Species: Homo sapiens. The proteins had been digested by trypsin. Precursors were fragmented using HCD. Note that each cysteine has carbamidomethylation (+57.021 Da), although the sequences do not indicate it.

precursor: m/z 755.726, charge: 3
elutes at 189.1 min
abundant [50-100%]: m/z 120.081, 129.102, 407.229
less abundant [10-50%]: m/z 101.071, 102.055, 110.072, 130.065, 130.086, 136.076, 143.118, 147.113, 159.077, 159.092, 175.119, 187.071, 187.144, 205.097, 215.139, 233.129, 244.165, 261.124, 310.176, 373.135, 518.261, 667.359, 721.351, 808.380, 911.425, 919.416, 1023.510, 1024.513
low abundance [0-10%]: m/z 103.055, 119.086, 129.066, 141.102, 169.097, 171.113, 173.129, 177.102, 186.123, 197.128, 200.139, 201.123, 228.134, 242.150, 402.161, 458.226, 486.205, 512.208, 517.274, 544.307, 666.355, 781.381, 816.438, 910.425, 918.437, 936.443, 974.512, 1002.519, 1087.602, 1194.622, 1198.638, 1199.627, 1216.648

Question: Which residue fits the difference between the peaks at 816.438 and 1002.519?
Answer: The two peaks differ by 186.081; this matches tryptophan (W), residue mass 186.079.

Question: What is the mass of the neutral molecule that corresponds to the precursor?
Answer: 2264.156 Da, obtained as 3 × (m/z − 1.00728).

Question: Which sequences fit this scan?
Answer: FGLNIDRWLTIQSGEQPYK
Reliability: confident, 99%
Alternatives: none found

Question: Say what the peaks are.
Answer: 147.113 y_1 | 310.176 y_2 | 407.229 y_3 | 721.351 y_6 | 808.380 y_7 | 936.443 y_8 | 205.097 b_2 | 816.438 b_7 | 1002.519 b_8 | 1216.648 b_10 | 129.102 y_1-18 | 130.086 y_1-17 | 517.274 y_4-18 | 518.261 y_4-17 | 918.437 y_8-18 | 919.416 y_8-17 | 1198.638 b_10-18 | 1199.627 b_10-17 | 177.102 a_2 | 143.118 int(GL-28) | 159.077 int(GE-28) | 171.113 int(GL) | 187.071 int(GE) | 187.144 int(LT-28) | 197.128 int(LT-18) | 200.139 int(LN-28) | 215.139 int(LT) | 228.134 int(LN) | 233.129 int(PY-28) | 242.150 int(IQ) | 261.124 int(PY) | 402.161 int(QSGE) | 101.071 imm. Q | 102.055 imm. E | 120.081 imm. F | 136.076 imm. Y | 159.092 imm. W

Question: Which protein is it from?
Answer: NADH dehydrogenase [ubiquinone] iron-sulfur protein 5 (NDUFS5, O43920), residues 10 to 28.